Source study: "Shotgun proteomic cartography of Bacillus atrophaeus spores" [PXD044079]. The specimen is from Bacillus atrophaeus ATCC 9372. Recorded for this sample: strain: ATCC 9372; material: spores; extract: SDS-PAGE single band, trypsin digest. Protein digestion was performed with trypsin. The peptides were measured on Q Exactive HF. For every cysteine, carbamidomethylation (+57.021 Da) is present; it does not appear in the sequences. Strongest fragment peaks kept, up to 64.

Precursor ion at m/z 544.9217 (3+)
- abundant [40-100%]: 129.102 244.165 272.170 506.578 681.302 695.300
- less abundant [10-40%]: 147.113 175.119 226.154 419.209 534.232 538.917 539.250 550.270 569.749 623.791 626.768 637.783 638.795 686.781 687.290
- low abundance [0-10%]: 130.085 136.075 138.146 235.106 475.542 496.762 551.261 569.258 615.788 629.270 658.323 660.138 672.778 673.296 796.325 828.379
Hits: {"DFRDFDRGENHPK": "99%"}
Theoretical neutral mass: 1631.7441 Da | Precursor error: -0.5 ppm | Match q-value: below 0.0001 | Protein: 2,3-bisphosphoglycerate-independent phosphoglycerate mutase (gpmI, A0ABN3ZDW6) | Protein's organism: Bacillus atrophaeus | Precursor neutral mass: 1631.743 Da
Identified fragments:
147.11  y1
244.17  y2
550.27  y9++
506.58  y12+++
419.21  b3
534.23  b4
681.30  b5
796.33  b6
569.75  b9++
626.77  b10++
695.30  b11++
129.10  y1-H2O
130.09  y1-NH3
226.15  y2-H2O
686.78  b11-NH3++
235.11  a2
538.92  parent-H2O+++
539.25  parent-NH3+++